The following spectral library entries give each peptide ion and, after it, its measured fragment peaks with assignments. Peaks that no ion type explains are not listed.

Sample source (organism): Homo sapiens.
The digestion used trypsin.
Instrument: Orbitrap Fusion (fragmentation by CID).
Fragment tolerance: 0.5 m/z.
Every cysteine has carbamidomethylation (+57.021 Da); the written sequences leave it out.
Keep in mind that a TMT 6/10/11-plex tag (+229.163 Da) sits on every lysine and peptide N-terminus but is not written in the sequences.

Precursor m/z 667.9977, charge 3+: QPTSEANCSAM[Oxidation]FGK
	m/z 885.34 intensiteit 11 = y6
	m/z 813.98 intensiteit 20 = b13^2 or y13-H2O^2
	m/z 798.33 intensiteit 13 = y5
	m/z 785.43 intensiteit 40 = b12^2
	m/z 773.35 intensiteit 5 = b5 isotope
	m/z 772.23 intensiteit 11 = b5
	m/z 728.48 intensiteit 7 = y4 isotope
	m/z 727.36 intensiteit 41 = y4
	m/z 711.93 intensiteit 91 = b11^2
	m/z 703.13 intensiteit 44 = b11-H2O^2
	m/z 643.22 intensiteit 6 = b4
	m/z 638.49 intensiteit 34 = b10^2
	m/z 629.51 intensiteit 79 = b10-H2O^2
	m/z 625.42 intensiteit 6 = b4-H2O
	m/z 603.01 intensiteit 10 = b9^2
	m/z 581.57 intensiteit 19 = y3 isotope
	m/z 580.38 intensiteit 79 = y3
	m/z 559.41 intensiteit 36 = b8^2
	m/z 556.32 intensiteit 8 = b3
	m/z 523.51 intensiteit 17 = y7^2
	m/z 479.37 intensiteit 8 = b7^2
	m/z 443.39 intensiteit 7 = y6^2
	m/z 434.37 intensiteit 15 = y2 isotope
	m/z 433.36 intensiteit 100 = y2
	m/z 399.91 intensiteit 7 = y5^2
	m/z 376.34 intensiteit 33 = y1
	m/z 364.37 intensiteit 20 = y4^2
	m/z 358.29 intensiteit 18 = b1
Chance of being right: 99%